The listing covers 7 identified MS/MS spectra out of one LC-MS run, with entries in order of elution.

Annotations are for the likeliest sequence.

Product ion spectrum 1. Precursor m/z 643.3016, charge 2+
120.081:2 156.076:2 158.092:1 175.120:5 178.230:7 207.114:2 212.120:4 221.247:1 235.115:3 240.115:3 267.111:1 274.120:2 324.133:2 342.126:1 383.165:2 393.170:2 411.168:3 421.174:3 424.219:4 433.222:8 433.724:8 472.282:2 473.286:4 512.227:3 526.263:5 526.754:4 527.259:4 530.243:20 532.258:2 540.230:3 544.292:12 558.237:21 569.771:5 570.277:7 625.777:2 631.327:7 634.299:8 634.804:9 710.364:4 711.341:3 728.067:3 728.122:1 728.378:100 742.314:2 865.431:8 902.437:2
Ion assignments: 175.120 -> y1 +R | 544.292 -> y6 | 631.327 -> y7 +S | 728.378 -> y8 +P | 865.431 -> y9 +H | 433.222 -> y9++ | 526.263 -> y11++ +GE | 569.771 -> y12++ +S | 235.115 -> b2 +FS | 421.174 -> b4 +GE | 558.237 -> b5 +H | 742.314 -> b7 +PS | 158.092 -> y1-NH3 | 527.259 -> y6-NH3 | 710.364 -> y8-H2O | 711.341 -> y8-NH3 | 424.219 -> y9-H2O++ | 274.120 -> b3-H2O | 540.230 -> b5-H2O | 207.114 -> a2 | 530.243 -> a5 | 634.299 -> prec-H2O++ | 634.804 -> prec-NH3++ | 267.111 -> internal EH | 324.133 -> internal GEH | 411.168 -> internal SGEH | 120.081 -> imm(F) | 433.724 -> y9++ M+1
Putative IDs:
#1 FSGEHPSPGGSAR | 0.99
Modifications: none | Elemental formula: C54H80N18O19 | Theoretical neutral mass: 1284.5847 Da | Order not fixed by the main ion series: G3-E4, P8-A12

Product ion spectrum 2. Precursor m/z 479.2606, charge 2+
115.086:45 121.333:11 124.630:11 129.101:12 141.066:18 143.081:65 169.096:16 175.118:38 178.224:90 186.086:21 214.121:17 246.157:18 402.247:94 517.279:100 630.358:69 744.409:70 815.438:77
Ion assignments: 175.118 -> y1 +R | 246.157 -> y2 +A | 402.247 -> y4 +GV | 517.279 -> y5 +D | 630.358 -> y6 +L | 744.409 -> y7 +N | 815.438 -> y8 +A | 143.081 -> b2 +AA | 214.121 -> b3 +A | 115.086 -> a2 | 186.086 -> internal AN
Putative IDs:
#1 AAANLDGVAR | 0.99
Modifications: none | Elemental formula: C39H68N14O14 | Theoretical neutral mass: 956.5039 Da | Order not fixed by the main ion series: G7-V8

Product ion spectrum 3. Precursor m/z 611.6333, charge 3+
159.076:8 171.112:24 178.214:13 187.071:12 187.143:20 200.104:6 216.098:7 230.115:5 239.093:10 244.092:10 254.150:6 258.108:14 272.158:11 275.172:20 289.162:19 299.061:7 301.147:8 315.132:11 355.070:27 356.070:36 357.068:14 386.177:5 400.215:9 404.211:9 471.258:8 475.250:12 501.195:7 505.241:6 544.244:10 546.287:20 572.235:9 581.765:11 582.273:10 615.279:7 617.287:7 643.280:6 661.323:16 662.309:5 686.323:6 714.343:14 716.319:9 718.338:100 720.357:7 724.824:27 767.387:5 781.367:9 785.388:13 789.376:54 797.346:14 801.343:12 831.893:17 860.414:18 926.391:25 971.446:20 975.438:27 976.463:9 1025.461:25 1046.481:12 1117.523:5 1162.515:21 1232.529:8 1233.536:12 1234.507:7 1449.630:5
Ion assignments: 289.162 -> y2 +NR | 505.241 -> y4 +TD | 797.346 -> y6 +YE | 926.391 -> y7 +E | 1025.461 -> y8 +V | 1162.515 -> y9 +H | 581.765 -> y9++ | 1233.536 -> y10 +A | 617.287 -> y10++ | 724.824 -> y12++ +NT | 781.367 -> y13++ +I | 831.893 -> y14++ +T | 171.112 -> b2 +GI | 272.158 -> b3 +T | 386.177 -> y3-H2O | 716.319 -> y12-NH3++ | 254.150 -> b3-H2O
Putative IDs:
#1 GITINTAHVEYETDNR | 0.99
Modifications: none | Elemental formula: C77H121N23O29 | Theoretical neutral mass: 1831.8701 Da | Order not fixed by the main ion series: G1-I2, N5-T6, Y11-E12, T13-D14, N15-R16
Probably co-isolated: AVTGAAQDAADAAGDAAEGAK/3 at m/z 610.96, with 275.172 -> y3 | 471.258 -> b6 | 475.250 -> y5 | 546.287 -> y6 | 714.343 -> b8 | 718.338 -> y8 | 789.376 -> y9 | 860.414 -> y10 | 971.446 -> b11 | 975.438 -> y11 | 1046.481 -> y12

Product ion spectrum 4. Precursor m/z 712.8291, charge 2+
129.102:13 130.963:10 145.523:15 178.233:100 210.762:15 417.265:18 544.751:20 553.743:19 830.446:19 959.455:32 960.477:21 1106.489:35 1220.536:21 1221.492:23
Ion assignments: 417.265 -> b3 +LRF | 959.455 -> b9 | 1106.489 -> b10 +M[+15.9949] | 553.743 -> b10++ | 1220.536 -> b11 +N | 544.751 -> b10-H2O++
Putative IDs:
#1 LRFPGDGSEM[+15.9949]NVS | 0.90
Modifications: oxidation on M10 | Elemental formula: C59H93N17O22S | Theoretical neutral mass: 1423.6402 Da | Order not fixed by the main ion series: L1-F3, P4-E9, V12-S13

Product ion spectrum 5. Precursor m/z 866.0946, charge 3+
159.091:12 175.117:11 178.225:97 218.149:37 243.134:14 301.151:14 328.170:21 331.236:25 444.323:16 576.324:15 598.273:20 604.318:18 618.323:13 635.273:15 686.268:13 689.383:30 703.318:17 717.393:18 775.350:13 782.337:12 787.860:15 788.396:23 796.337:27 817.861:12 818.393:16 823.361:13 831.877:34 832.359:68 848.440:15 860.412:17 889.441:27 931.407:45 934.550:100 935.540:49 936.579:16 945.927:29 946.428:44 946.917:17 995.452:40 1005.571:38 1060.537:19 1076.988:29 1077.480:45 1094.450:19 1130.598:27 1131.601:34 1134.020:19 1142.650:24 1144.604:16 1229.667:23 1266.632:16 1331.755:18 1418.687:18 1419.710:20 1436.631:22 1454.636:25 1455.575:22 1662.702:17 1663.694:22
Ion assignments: 218.149 -> y2 +AK | 331.236 -> y3 +L | 444.323 -> y4 +L | 934.550 -> y8 | 1005.571 -> y9 +A | 1142.650 -> y10 +H | 301.151 -> b3 +KGD | 931.407 -> b9 | 1094.450 -> b10 +Y | 598.273 -> b11++ +T | 1454.636 -> b14 +AST | 796.337 -> b15++ +H | 1662.702 -> b16 +A | 831.877 -> b16++ | 945.927 -> b18++ +PM | 995.452 -> b19++ +V | 1076.988 -> b20++ +Y | 1060.537 -> y19-H2O++ | 686.268 -> b7-NH3 | 1436.631 -> b14-H2O | 823.361 -> b16-NH3++ | 860.412 -> prec-NH3+++ | 328.170 -> internal PMV | 604.318 -> internal PMVYL | 946.428 -> b18++ M+1 | 1077.480 -> b20++ M+1 | 1663.694 -> b16 M+1
Putative IDs:
#1 KGDGTEDEVYTASTHAPMVYLLAK | 0.90
Modifications: none | Elemental formula: C114H178N28O39S | Theoretical neutral mass: 2595.2527 Da | Order not fixed by the main ion series: K1-D3, G4-V9, A12-T14, P17-M18, A23-K24

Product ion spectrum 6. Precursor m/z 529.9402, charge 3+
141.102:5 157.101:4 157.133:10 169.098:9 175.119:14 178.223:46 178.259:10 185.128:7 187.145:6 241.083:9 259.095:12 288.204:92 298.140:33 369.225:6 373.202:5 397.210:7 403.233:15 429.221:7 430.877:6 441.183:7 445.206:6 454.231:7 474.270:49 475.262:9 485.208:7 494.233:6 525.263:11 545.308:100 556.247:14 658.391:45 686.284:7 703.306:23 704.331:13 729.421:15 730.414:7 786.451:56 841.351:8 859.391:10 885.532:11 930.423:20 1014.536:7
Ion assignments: 175.119 -> y1 +R | 288.204 -> y2 +L | 403.233 -> y3 +D | 474.270 -> y4 +A | 545.308 -> y5 +A | 658.391 -> y6 +L | 729.421 -> y7 +A | 786.451 -> y8 +G | 885.532 -> y9 +V | 259.095 -> b2 +EE | 703.306 -> b6 | 859.391 -> b8 +VG | 930.423 -> b9 +A | 241.083 -> b2-H2O | 485.208 -> b4-H2O | 556.247 -> b5-H2O | 141.102 -> internal PA-CO | 157.133 -> internal AL-CO | 169.098 -> internal PA | 185.128 -> internal AL | 298.140 -> internal PAE | 397.210 -> internal PAEV | 454.231 -> internal PAEVG
Putative IDs:
#1 EEFPAEVGALAADLR | 0.99
Modifications: none | Elemental formula: C70H110N18O24 | Theoretical neutral mass: 1586.7940 Da | Order not fixed by the main ion series: F3-E6

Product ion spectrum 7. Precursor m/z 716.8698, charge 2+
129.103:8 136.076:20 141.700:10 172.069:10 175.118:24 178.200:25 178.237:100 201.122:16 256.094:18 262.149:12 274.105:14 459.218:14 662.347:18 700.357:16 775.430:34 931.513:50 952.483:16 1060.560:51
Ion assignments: 175.118 -> y1 +R | 662.347 -> y6 | 775.430 -> y7 +L | 931.513 -> y9 +GV | 1060.560 -> y10 +E | 274.105 -> b3 +GDT | 256.094 -> b3-H2O | 201.122 -> internal TV
Putative IDs:
#1 GDTVEGVLSELTGR | 0.90
Modifications: none | Elemental formula: C59H101N17O24 | Theoretical neutral mass: 1431.7205 Da | Order not fixed by the main ion series: G1-T3, G6-V7, S9-G13

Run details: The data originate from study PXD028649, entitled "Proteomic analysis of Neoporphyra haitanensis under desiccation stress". Sampled organism(s): Pyropia haitanensis. Conditions of this sample: material: thalli; treatment: hydrated (control). The protein sample was treated with trypsin for digestion. Instrument = Orbitrap Fusion Lumos; fragmentation = HCD.